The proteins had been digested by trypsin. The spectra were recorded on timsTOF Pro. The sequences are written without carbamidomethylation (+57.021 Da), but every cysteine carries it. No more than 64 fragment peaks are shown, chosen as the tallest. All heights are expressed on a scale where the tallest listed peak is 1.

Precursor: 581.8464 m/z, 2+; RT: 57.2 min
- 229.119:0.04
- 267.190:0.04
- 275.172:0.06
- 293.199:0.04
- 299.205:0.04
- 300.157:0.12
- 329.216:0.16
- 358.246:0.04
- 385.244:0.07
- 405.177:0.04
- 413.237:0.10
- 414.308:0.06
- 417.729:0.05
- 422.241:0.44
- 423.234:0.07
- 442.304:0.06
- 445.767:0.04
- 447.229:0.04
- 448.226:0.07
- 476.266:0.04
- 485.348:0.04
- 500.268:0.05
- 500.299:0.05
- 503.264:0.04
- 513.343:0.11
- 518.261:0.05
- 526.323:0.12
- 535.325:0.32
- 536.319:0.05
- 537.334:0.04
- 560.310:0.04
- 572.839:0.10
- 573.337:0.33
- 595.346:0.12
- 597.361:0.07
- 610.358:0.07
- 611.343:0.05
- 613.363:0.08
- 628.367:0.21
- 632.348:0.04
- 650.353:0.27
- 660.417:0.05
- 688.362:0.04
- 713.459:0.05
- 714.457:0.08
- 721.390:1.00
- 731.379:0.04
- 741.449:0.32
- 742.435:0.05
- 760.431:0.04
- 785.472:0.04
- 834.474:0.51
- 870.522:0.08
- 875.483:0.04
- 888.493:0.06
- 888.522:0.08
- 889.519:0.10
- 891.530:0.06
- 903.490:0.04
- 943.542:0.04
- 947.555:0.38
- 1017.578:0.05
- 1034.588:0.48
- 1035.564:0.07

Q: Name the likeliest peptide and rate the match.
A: KSLIADIFAGK
Confidence in the match: 0.99

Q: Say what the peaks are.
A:
721.390	y7+
834.474	y8+
1034.588	y10+
422.241	y4+
947.555	y9+
573.337	parent-NH3++
741.449	b7+
535.325	y5+
650.353	y6+
628.367	b6+
329.216	b3+
300.157	int(IAD)
513.343	b5+
572.839	parent-H2O++
888.522	b8+
385.244	int(SLIA)
610.358	b6-H2O+
442.304	b4+
414.308	a4+
275.172	y3+
611.343	b6-NH3+
713.459	a7+
229.119	int(DI)
632.348	y6-H2O+
485.348	a5+

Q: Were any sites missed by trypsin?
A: Number missed: 1, directly after K1.

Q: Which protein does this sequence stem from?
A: ubiquitinyl hydrolase 1 (EDS130_LOCUS22847, A0A814T3U2, Adineta ricciae), residues 601 to 611; it is shared, with other genes numbering 8.

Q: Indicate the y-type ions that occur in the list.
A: y3, y4, y5, y6, y7, y8, y9 and y10.